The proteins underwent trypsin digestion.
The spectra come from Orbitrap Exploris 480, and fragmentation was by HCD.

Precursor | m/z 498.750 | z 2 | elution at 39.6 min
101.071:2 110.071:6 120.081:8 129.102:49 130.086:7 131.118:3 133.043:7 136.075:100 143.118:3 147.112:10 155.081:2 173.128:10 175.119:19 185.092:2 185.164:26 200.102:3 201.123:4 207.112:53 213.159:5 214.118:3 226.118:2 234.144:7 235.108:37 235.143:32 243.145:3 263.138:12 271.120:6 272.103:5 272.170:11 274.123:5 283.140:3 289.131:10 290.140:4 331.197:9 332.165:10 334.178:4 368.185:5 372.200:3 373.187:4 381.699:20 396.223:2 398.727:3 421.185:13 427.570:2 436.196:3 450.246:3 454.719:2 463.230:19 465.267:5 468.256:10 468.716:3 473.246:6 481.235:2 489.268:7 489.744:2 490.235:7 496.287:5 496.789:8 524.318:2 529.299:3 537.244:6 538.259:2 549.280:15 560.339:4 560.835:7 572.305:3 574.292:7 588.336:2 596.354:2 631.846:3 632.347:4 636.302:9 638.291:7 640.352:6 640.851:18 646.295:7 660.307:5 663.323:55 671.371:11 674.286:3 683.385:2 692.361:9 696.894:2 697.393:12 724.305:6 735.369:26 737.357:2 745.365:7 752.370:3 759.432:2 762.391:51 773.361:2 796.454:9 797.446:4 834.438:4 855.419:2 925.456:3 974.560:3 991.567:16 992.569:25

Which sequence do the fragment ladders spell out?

The precursor, m/z 498.750 with charge state 2+, has neutral mass 995.485 Da.

y ladder from the C-terminus, baseline water + proton = 19.018:
y1 175.119: +156.101 = R
y3 421.185: +246.066 = possibly D + M
y4 549.280: +128.095 = K
y5 663.323: +114.043 = N
y6 762.391: +99.068 = V
y7 925.456: +163.065 = Y
From the final y ion to the full peptide (MH+): 71.04 = A

b ladder (N-terminus first), start = proton (1.007):
b2 235.108: +234.101 = possibly A + Y, or F + S, or H + P
b3 334.178: +99.070 = V

The steps fix AYVNK[gap 246.066]R, where a mass stands for residues that they leave open.

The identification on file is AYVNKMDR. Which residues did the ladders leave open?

MD weighs 246.067, for the gap of 246.066.
Total: 995.486 Da calculated, 995.485 Da from the precursor.

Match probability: 99%
Labelled peaks: 136.075 (immonium Y), 175.119 (y1), 207.112 (a2), 214.118 (VN internal), 235.108 (b2), 235.143 (YV-28 internal), 243.145 (NK internal), 263.138 (YV internal), 332.165 (y5^2), 334.178 (b3), 373.187 (y6-17^2), 381.699 (y6^2), 421.185 (y3), 454.719 (y7-17^2), 463.230 (y7^2), 489.744 (prec-18^2), 490.235 (prec-17^2), 549.280 (y4), 646.295 (y5-17), 663.323 (y5), 745.365 (y6-17), 762.391 (y6), 925.456 (y7)